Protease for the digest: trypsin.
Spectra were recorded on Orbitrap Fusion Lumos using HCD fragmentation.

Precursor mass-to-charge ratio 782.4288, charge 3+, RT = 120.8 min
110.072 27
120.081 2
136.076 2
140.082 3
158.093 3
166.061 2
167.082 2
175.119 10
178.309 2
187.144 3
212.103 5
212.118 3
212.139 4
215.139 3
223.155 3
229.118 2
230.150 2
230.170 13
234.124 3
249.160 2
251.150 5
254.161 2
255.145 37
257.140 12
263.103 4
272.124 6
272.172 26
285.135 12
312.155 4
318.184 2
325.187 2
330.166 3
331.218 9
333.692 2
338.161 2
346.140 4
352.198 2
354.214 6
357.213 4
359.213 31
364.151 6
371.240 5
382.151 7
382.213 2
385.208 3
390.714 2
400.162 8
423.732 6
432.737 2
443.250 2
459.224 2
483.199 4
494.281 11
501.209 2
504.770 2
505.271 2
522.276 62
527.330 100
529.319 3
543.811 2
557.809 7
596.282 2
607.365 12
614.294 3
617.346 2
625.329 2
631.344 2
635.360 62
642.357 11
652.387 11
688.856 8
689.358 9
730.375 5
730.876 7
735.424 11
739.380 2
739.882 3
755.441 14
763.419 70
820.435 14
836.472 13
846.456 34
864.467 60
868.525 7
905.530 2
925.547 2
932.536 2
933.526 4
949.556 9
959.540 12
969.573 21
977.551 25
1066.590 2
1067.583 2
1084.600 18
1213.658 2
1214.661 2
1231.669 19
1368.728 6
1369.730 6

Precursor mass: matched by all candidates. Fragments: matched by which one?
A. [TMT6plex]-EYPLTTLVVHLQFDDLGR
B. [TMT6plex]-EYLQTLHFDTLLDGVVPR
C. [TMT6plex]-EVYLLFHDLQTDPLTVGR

(B)
Matched b and y ion counts: 3 for A, 21 for B and 3 for C.

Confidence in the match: 0.99
What each peak is: 110.072 imm. H, 120.081 imm. F, 136.076 imm. Y, 158.093 y1-NH3, 175.119 y1, 187.144 internal TL-CO, 215.139 internal TL, 223.155 internal LH-CO, 229.118 internal LD, 230.170 cleaved tag, 251.150 internal LH, 254.161 y2-H2O, 255.145 y2-NH3, 257.140 internal HF-CO, 263.103 internal FD, 272.124 internal DGV, 272.172 y2, 285.135 internal HF, 312.155 internal DTL-H2O, 330.166 internal DTL, 331.218 a1, 346.140 internal FDT-H2O, 352.198 internal TLH, 354.214 y3-NH3, 359.213 b1, 364.151 internal FDT, 371.240 y3, 385.208 internal LDGV, 400.162 internal HFD, 443.250 internal DTLL, 494.281 a2, 501.209 internal HFDT, 522.276 b2, 527.330 y5, 557.809 b7^2+, 607.365 a3, 617.346 b3-H2O, 625.329 y6-NH3, 631.344 b8^2+, 635.360 b3, 642.357 y6, 688.856 b9^2+, 689.358 b9^2+ isotope, 730.375 b10-H2O^2+, 730.876 b10-H2O^2+ isotope, 735.424 a4, 739.380 b10^2+, 739.882 b10^2+ isotope, 755.441 y7, 763.419 b4, 836.472 a5, 846.456 b5-H2O, 864.467 b5, 868.525 y8, 949.556 a6, 959.540 b6-H2O, 969.573 y9, 977.551 b6, 1066.590 y10-H2O, 1067.583 y10-NH3, 1084.600 y10, 1213.658 y11-H2O, 1214.661 y11-H2O isotope, 1231.669 y11, 1368.728 y12, 1369.730 y12 isotope